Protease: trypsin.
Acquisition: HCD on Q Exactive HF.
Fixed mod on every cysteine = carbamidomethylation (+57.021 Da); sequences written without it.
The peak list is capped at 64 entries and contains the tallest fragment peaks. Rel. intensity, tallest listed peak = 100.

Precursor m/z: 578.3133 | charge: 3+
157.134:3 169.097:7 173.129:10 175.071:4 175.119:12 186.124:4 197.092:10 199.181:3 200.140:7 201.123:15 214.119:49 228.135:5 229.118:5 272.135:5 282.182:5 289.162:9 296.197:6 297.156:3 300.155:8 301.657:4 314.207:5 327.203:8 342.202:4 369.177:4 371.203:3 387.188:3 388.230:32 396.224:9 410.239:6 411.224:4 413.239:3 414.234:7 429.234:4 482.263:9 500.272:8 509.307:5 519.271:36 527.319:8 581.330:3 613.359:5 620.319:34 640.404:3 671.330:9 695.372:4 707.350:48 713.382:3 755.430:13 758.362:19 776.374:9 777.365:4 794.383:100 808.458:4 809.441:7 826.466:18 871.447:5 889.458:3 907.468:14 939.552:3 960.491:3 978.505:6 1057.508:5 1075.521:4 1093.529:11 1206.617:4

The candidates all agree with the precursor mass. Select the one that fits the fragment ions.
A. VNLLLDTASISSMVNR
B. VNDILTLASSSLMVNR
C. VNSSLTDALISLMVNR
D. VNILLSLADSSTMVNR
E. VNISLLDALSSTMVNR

It is E, VNISLLDALSSTMVNR. b and y ions that find a matching peak: 6 for A, 5 for B, 5 for C, 12 for D and 19 for E.

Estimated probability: 99%
Peaks accounted for: [(794.383, "y(7)"), (214.119, "b(2)"), (707.350, "y(6)"), (519.271, "y(4)"), (620.319, "y(5)"), (388.230, "y(3)"), (826.466, "b(8)"), (201.123, "int IS"), (907.468, "y(8)"), (755.430, "b(7)"), (175.119, "y(1)"), (1093.529, "y(10)"), (173.129, "int IS-CO"), (197.092, "b(2)-NH3"), (289.162, "y(2)"), (776.374, "y(7)-H2O"), (396.224, "b(4)-H2O"), (300.155, "int LDA"), (327.203, "b(3)"), (527.319, "b(5)"), (414.234, "b(4)"), (200.140, "int NI-CO"), (809.441, "b(8)-NH3"), (978.505, "y(9)"), (296.197, "int ISL-H2O"), (272.135, "y(2)-NH3"), (229.118, "int LD"), (314.207, "int ISL"), (509.307, "b(5)-H2O"), (228.135, "int NI"), (429.234, "int SLLD"), (808.458, "b(8)-H2O"), (186.124, "a(2)"), (342.202, "int LLD"), (175.071, "int SS"), (1075.521, "y(10)-H2O"), (1206.617, "y(11)"), (301.657, "y(5)-H2O++"), (387.188, "int DALS"), (640.404, "b(6)"), (371.203, "y(3)-NH3"), (939.552, "b(9)"), (413.239, "int LLDA"), (889.458, "y(8)-H2O"), (960.491, "y(9)-H2O")]